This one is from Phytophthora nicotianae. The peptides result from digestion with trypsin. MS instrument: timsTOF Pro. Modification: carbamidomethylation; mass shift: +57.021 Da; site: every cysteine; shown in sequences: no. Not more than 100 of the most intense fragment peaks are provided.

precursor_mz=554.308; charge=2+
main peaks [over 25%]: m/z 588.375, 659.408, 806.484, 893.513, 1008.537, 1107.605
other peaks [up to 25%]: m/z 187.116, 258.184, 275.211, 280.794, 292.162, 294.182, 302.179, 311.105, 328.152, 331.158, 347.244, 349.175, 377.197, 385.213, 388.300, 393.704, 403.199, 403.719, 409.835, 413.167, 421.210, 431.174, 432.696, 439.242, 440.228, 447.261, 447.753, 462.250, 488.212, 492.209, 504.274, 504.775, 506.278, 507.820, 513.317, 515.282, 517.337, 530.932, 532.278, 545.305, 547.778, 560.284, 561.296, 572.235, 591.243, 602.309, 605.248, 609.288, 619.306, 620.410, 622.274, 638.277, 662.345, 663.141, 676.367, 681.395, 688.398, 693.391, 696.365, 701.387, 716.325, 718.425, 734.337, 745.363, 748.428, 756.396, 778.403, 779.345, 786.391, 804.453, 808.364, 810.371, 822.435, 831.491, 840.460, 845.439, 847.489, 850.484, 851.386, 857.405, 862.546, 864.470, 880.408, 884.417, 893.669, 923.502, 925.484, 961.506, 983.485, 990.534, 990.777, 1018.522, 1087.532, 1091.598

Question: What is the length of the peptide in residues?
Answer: The peptide is 10 residues long.

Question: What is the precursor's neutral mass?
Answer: Mass (neutral) 1106.601 Da, computed as (m/z − 1.00728) × 2.

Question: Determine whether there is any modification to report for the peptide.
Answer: No modifications to list.

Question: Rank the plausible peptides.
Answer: VDSFAAELKK
Est. probability: 0.99

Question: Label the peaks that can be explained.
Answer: 1107.61 [prec], 893.51 [y(8)], 1008.54 [y(9)], 659.41 [y(6)], 806.48 [y(7)], 588.38 [y(5)], 504.78 [y(9)^2+], 447.26 [y(8)^2+], 517.34 [y(4)], 385.21 [AAEL internal], 545.31 [prec-H2O^2+], 275.21 [y(2)], 990.53 [y(9)-H2O], 961.51 [b(9)], 258.18 [y(2)-NH3]